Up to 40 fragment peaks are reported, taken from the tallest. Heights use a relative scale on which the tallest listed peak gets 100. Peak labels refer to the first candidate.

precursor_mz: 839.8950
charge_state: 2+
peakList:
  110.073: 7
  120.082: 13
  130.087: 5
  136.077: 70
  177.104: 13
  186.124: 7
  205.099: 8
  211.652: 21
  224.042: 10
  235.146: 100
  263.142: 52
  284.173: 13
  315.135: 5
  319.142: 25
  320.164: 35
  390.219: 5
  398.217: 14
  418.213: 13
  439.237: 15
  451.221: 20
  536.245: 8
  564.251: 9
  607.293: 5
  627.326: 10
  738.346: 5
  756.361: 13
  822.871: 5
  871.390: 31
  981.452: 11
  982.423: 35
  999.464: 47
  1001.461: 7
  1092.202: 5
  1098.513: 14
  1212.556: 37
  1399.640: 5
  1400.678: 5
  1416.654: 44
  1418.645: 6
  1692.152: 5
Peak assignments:
110.07 → immonium H
120.08 → immonium F
130.09 → y1-NH3+
136.08 → immonium Y
177.10 → GF-CO internal
205.10 → GF internal
235.15 → a2+
263.14 → b2+
284.17 → y2+
319.14 → GFN internal
320.16 → b3+
398.22 → y3+
418.21 → VGFN internal
564.25 → b5-NH3+
627.33 → y5+
738.35 → y6-H2O+
756.36 → y6+
871.39 → y7+
981.45 → y8-H2O+
982.42 → y8-NH3+
999.46 → y8+
1098.51 → y9+
1212.56 → y10+
1399.64 → y12-NH3+
1416.65 → y12+
Plausible peptides:
1. YVGFNVQDETQNHK [confident]
Mods: none
Mass error: +0.4 ppm
Taxon: Bacillus subtilis
Order not fixed by the main ion series: Y1-V2, T10-Q11, H13-K14

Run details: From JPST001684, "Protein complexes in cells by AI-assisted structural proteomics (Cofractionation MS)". Sample: Bacillus subtilis subsp. subtilis str. 168. The sample: strain: 168. The protein sample was treated with trypsin for digestion. MS/MS acquired on Q Exactive.